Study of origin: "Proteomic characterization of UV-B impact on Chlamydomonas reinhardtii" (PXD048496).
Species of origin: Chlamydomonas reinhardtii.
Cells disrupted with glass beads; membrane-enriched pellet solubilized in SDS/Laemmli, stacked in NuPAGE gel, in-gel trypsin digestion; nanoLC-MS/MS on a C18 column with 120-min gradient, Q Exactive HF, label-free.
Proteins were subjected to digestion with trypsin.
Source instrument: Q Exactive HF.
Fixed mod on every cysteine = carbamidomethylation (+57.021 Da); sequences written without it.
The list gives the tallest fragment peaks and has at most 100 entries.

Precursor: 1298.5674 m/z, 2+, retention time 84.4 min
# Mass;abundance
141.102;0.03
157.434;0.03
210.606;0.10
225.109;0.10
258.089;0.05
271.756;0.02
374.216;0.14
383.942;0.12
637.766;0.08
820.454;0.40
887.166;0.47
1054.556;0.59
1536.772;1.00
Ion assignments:
y4+: 374.216
y8+: 820.454
y14+: 1536.772
a2+: 141.102
int PC: 258.089
Possible sequences:
- APCPSCGSENFSYFGDVFTVAGAR: 60%
Neutral mass: 2595.120 Da